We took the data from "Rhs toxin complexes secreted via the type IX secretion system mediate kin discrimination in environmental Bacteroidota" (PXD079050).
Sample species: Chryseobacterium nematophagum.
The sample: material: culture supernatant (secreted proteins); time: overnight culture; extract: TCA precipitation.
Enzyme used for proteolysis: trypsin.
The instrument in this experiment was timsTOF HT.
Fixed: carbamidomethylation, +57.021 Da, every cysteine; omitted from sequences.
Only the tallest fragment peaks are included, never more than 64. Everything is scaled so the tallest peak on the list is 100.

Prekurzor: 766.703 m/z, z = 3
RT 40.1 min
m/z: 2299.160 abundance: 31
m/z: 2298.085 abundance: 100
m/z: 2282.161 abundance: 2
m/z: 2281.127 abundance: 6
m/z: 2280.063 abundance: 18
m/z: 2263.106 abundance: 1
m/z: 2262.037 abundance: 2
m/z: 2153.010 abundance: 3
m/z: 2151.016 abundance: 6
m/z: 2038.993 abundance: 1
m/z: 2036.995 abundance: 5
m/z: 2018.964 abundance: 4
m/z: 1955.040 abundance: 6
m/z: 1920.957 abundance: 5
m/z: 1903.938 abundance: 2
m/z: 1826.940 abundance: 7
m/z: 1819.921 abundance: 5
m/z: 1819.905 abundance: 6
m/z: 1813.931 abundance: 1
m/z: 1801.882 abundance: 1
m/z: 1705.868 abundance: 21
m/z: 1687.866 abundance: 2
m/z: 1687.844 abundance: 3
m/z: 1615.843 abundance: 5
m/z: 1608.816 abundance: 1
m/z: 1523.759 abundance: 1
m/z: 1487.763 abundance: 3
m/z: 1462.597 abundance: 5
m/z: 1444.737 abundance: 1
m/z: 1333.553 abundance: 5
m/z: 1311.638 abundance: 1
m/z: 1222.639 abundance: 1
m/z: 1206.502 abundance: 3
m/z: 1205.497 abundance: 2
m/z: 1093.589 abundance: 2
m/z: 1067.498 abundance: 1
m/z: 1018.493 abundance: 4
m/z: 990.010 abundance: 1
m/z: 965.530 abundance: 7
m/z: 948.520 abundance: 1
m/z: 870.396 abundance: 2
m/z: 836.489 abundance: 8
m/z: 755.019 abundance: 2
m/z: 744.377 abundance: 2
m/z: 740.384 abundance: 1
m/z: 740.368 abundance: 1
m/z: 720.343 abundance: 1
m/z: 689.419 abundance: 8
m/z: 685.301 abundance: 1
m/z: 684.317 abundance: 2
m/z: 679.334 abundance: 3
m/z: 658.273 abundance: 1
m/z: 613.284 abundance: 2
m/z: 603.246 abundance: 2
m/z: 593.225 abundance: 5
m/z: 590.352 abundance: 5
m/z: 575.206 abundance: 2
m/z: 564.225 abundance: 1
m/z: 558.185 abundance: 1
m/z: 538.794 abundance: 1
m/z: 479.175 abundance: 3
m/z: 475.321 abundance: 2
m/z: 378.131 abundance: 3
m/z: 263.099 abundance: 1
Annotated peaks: y4 at 475.321, y5 +D at 590.352, y6 +V at 689.419, y7 +F at 836.489, y8 +E at 965.530, y9 +Q at 1093.589, y10 +E at 1222.639, y12++ +KE at 740.384, y13 +E at 1608.816, y14 +P at 1705.868, y15 +N at 1819.905, y16 +T at 1920.957, y17++ +D at 1018.493, y17+++ at 679.334, y18 +D at 2151.016, b2 +FD at 263.099, b3 +D at 378.131, b4 +T at 479.175, b5 +N at 593.225, b10 at 1205.497, b10++ at 603.246, b11 +Q at 1333.553, b12 +E at 1462.597, y14-H2O at 1687.844, y15-H2O at 1801.882, y16-NH3 at 1903.938, y17-NH3 at 2018.964, b5-H2O at 575.206, b11-H2O++ at 658.273, b18-H2O++ at 1067.498, p at 2298.085, internal PEKEE at 613.284, b10 M+1 at 1206.502
Leading candidate: FDDTNPEKEEQEFVDSIKK, firm, 99%
Molecular formula: C100H152N24O38
Matched intensity: 66%
Backbone bonds with an ion: 14 of 18